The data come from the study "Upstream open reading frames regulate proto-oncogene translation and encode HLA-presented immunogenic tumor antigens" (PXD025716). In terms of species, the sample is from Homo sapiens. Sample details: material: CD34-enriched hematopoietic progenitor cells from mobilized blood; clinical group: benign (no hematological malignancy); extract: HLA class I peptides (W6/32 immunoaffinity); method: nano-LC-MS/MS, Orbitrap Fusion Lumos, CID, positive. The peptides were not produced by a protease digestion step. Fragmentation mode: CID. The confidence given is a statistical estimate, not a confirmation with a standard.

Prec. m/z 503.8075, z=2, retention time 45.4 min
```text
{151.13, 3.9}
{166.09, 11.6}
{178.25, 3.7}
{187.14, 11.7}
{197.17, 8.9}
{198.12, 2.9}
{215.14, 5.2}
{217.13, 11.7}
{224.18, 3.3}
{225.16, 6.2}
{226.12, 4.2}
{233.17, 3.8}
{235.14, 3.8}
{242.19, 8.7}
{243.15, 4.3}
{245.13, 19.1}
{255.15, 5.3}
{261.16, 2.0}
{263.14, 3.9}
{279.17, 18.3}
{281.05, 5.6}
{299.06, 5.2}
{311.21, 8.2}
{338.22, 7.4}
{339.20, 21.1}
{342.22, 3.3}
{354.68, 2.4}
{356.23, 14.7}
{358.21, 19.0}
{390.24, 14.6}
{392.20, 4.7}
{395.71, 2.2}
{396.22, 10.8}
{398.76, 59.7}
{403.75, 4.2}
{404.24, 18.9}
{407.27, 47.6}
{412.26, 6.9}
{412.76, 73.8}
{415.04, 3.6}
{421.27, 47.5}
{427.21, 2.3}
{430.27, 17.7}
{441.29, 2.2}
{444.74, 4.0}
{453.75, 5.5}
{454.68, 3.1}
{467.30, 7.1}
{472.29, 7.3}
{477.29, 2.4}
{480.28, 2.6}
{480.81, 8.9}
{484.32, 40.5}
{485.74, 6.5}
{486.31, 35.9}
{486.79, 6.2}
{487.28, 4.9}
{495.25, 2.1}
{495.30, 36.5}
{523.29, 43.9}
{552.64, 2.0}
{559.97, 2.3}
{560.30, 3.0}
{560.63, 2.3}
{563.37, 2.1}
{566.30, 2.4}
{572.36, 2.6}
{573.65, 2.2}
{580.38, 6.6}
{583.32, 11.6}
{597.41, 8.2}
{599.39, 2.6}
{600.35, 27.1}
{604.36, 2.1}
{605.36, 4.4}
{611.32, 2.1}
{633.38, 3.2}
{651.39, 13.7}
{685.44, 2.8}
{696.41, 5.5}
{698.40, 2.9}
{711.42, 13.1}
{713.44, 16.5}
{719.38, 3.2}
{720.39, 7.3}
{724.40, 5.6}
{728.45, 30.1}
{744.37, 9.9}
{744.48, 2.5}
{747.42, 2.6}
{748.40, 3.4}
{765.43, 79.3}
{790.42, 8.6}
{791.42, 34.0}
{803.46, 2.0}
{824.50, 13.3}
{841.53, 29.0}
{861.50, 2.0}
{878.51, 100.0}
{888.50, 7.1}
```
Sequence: KLNKPFLF, probability 99%
Molecular formula: C51H79N11O10
Error: -0.7 ppm
Backbone bonds with an ion: 6 of 7
Taxon: Homo sapiens
Order taken from the database: P5-F6
Fragment matches:
| m/z | ion |
|---|---|
| 166.09 | y1+ |
| 217.13 | internal-PF-CO |
| 224.18 | b2-H2O+ |
| 225.16 | b2-NH3+ |
| 242.19 | b2+ |
| 243.15 | internal-NK |
| 245.13 | internal-PF |
| 261.16 | y2-H2O+ |
| 279.17 | y2+ |
| 338.22 | b3-H2O+ |
| 339.20 | b3-NH3+ |
| 356.23 | b3+ |
| 358.21 | internal-PFL |
| 412.26 | b7-H2O++ |
| 412.76 | b7-NH3++ |
| 421.27 | b7++ |
| 467.30 | b4-NH3+ |
| 484.32 | b4+ |
| 486.31 | internal-KPFL |
| 495.30 | parent-NH3++ |
| 523.29 | y4+ |
| 563.37 | b5-H2O+ |
| 651.39 | y5+ |
| 711.42 | b6-NH3+ |
| 728.45 | b6+ |
| 748.40 | y6-NH3+ |
| 765.43 | y6+ |
| 824.50 | b7-NH3+ |
| 841.53 | b7+ |
| 878.51 | y7+ |